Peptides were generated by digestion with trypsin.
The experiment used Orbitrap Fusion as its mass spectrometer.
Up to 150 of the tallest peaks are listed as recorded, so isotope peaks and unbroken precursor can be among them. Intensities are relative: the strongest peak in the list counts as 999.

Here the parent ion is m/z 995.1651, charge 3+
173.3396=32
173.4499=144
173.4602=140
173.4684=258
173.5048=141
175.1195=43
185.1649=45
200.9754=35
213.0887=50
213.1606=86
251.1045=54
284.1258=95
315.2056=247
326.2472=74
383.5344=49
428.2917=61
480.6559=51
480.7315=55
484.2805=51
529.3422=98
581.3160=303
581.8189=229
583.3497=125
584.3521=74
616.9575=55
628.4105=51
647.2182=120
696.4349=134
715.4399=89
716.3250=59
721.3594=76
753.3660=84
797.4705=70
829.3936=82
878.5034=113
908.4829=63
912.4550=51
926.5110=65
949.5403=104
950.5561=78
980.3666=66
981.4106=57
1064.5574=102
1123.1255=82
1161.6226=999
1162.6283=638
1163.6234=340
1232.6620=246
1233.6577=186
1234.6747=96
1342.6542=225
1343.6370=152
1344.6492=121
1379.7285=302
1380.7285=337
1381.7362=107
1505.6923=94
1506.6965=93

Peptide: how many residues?
28 residues long.

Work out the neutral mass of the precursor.
The neutral mass is 2982.473 Da, from (m/z − 1.00728) × 3.

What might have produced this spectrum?
LVIAN(+0.98)ALTEDEGDYVFAPDAYSVTLPAK [95%]

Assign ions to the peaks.
315.21: y3
428.29: y4
529.34: y5
628.41: y6
715.44: y7
878.50: y8
949.54: y9
1064.56: y10
1161.62: y11
581.32: y11 2+
1232.66: y12
1379.73: y13
213.16: b2
326.25: b3
583.35: b6
696.43: b7
797.47: b8
1342.65: b13
1505.69: b14
185.16: a2
213.09: int PD
251.10: int YS
284.13: int APD
581.82: y11 2+ M+1
584.35: b6 M+1
1162.63: y11 M+1
1163.62: y11 M+2
1233.66: y12 M+1
1380.73: y13 M+1
1381.74: y13 M+2
1506.70: b14 M+1

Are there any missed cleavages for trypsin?
The peptide contains none.